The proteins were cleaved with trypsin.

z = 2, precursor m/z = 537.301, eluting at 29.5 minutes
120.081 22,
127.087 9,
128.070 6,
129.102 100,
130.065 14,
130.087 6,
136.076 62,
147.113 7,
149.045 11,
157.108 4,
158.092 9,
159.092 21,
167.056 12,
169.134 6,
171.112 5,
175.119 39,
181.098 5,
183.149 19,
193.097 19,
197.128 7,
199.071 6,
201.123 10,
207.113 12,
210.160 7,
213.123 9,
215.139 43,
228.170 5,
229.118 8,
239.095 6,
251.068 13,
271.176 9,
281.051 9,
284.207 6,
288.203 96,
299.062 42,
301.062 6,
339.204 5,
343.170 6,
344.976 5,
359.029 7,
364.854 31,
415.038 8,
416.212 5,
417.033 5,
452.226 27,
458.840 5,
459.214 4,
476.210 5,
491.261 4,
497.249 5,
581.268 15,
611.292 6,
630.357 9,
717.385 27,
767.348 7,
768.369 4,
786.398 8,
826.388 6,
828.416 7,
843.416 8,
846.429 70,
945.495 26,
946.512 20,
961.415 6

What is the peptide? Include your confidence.
KVESGLGDLR (0.99)

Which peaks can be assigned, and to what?
m/z 175.12: y1
m/z 288.20: y2
m/z 630.36: y6
m/z 717.39: y7
m/z 846.43: y8
m/z 945.50: y9
m/z 228.17: b2
m/z 786.40: b8
m/z 157.11: y1-H2O
m/z 158.09: y1-NH3
m/z 271.18: y2-NH3
m/z 828.42: y8-H2O
m/z 210.16: b2-H2O
m/z 339.20: b3-H2O

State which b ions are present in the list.
b2 and b8.